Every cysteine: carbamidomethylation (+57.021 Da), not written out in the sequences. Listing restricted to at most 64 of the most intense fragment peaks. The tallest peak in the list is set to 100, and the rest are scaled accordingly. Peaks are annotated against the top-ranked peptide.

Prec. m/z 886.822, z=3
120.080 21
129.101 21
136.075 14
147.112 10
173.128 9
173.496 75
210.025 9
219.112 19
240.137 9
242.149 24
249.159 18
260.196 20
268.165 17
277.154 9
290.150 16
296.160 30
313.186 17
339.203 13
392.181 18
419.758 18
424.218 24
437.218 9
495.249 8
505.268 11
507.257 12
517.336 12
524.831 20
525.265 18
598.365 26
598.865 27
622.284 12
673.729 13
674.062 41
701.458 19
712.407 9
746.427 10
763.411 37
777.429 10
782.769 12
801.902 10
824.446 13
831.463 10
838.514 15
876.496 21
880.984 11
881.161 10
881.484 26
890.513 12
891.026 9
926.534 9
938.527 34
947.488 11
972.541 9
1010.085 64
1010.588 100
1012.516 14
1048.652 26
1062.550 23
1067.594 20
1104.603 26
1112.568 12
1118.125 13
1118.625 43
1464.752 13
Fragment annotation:
120.080	F immonium
129.101	y(1)-18
147.112	y(1)
242.149	AAV internal
260.196	y(2)
268.165	a(3)
296.160	b(3)
313.186	ALQ internal
339.203	PAAV internal
419.758	y(8)^2+
424.218	b(4)
507.257	b(5)-18
517.336	y(5)
524.831	y(10)^2+
525.265	b(5)
598.365	y(11)^2+
598.865	y(11)^2+ isotope
622.284	b(6)-18
701.458	y(7)
838.514	y(8)
881.161	p-17^3+
890.513	y(16)^2+
1010.085	y(19)^2+
1010.588	y(19)^2+ isotope
1048.652	y(10)
1062.550	b(20)-18^2+
1067.594	y(20)^2+
1118.125	y(21)^2+
Peptide: [Gln->pyro-Glu]-QALQTDPAAVKLEDFPIHAITGVLK [0.99]
Chemical formula: C122H196N30O36; Theoretical neutral mass: 2657.4429 Da; Explained intensity: 51%; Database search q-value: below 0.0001; Protein: Unconventional myosin-IXb (Myo9b, Q9QY06); Organism: Mus musculus

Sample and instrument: Species: Mus musculus. The digestion used trypsin. Fragment spectra were generated by HCD and measured on Orbitrap Fusion Lumos.